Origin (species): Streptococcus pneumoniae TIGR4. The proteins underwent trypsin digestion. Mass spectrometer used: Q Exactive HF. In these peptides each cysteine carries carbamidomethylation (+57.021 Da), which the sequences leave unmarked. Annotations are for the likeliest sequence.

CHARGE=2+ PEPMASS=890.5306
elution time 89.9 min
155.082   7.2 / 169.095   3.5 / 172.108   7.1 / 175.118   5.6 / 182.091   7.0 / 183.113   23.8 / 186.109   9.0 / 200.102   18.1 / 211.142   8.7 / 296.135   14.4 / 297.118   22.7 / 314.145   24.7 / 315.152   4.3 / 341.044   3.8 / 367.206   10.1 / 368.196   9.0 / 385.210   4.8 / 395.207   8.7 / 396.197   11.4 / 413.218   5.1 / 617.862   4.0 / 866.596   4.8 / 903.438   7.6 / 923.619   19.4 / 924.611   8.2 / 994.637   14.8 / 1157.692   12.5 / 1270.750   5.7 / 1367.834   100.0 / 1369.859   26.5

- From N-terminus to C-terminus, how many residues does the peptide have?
  A total of 17 residues.

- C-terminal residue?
  Arginine (R)

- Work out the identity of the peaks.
  175.118  y(1)
994.637  y(10)
1157.692  y(11)
1367.834  y(13)
200.102  b(2)
314.145  b(3)
413.218  b(4)
182.091  b(2)-H2O
296.135  b(3)-H2O
297.118  b(3)-NH3
395.207  b(4)-H2O
172.108  a(2)
155.082  int(GP)
211.142  int(PI)

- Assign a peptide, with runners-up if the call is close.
  QANVPIYAGPLALALIR
ID confidence: secure
Alternatives: none in contention

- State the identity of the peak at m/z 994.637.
  m/z 994.637 is identified as y(10), representing the last 10 residues (AGPLALALIR), charge 1+.

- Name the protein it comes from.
  Ribonuclease J (rnj, A0A0H2UN05), residues 90 to 106.

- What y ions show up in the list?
  y1, y10, y11 and y13.

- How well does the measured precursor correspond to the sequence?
  Calc. m/z 890.5276, error +3.3 ppm.